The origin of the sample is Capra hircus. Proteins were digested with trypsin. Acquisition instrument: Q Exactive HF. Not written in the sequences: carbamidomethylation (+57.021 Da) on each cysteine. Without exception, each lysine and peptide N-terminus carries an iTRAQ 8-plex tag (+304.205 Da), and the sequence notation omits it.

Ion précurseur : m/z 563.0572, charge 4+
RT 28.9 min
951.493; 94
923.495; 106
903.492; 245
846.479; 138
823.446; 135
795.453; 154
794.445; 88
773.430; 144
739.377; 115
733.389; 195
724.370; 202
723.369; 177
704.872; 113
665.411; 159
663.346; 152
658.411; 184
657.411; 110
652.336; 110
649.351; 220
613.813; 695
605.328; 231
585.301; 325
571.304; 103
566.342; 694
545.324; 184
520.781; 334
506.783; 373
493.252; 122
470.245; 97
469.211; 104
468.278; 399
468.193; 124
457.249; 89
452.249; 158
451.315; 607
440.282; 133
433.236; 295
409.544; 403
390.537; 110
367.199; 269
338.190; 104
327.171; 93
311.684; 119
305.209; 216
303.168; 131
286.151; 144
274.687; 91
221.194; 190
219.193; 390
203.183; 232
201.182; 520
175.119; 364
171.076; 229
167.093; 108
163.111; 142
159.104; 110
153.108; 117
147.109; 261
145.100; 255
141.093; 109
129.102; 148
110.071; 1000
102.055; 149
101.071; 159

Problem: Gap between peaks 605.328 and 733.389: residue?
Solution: The spacing of 128.061 matches glutamine (Q), whose residue mass is 128.059.

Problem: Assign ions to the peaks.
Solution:
* 451.315 = y1
* 566.342 = y2
* 665.411 = y3
* 468.278 = b1
* 605.328 = b2
* 303.168 = b2^2
* 733.389 = b3
* 367.199 = b3^2
* 846.479 = b4
* 903.492 = b5
* 452.249 = b5^2
* 520.781 = b6^2
* 585.301 = b7^2
* 390.537 = b7^3
* 613.813 = b8^2
* 409.544 = b8^3
* 663.346 = b9^2
* 440.282 = a1
* 101.071 = Imm-Q
* 102.055 = Imm-E
* 110.071 = Imm-H
* 305.209 = tag ion

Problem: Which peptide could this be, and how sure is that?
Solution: YHQLGHEGVTSAVDK
Estimated probability: 99%
Other contenders: nothing close